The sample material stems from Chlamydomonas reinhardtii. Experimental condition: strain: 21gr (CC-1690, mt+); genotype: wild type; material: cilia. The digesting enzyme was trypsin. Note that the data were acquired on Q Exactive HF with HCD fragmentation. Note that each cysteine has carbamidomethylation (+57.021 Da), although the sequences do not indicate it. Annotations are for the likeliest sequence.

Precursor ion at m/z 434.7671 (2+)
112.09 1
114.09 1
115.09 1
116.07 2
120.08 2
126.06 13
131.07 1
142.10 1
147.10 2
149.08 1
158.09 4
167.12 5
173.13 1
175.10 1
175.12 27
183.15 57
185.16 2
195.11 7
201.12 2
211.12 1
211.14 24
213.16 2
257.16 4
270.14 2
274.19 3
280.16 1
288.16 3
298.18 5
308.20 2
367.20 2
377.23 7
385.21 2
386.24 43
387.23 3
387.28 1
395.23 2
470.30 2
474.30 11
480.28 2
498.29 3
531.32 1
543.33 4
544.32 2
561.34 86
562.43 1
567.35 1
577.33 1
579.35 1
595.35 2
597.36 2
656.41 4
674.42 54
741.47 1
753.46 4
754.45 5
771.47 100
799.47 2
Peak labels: 112.09 imm R-NH3 | 158.09 y1-NH3 | 167.12 a2 | 173.13 int. LS-CO | 175.12 y1 | 183.15 int. PL-CO | 185.16 int. LV-CO | 195.11 b2 | 201.12 int. LS | 211.14 int. PL | 213.16 int. LV | 257.16 y2-NH3 | 270.14 int. LSS-H2O | 274.19 y2 | 280.16 int. PLS-H2O | 288.16 int. LSS | 298.18 int. PLS | 308.20 b3 | 377.23 y7-H2O²⁺ | 385.21 int. PLSS | 386.24 y7²⁺ | 395.23 b4 | 474.30 y4 | 498.29 int. PLSSL | 543.33 y5-H2O | 561.34 y5 | 567.35 a6 | 577.33 b6-H2O | 595.35 b6 | 597.36 int. PLSSLV | 656.41 y6-H2O | 674.42 y6 | 753.46 y7-H2O | 754.45 y7-NH3 | 771.47 y7
Proposed peptide: PPLSSLVR
Estimated probability: 99%
Molecular formula: C39H69N11O11
Precursor mass error: +2.1 ppm
Neutral mass: 867.520 Da
Order not shown by the fragments: S5-L6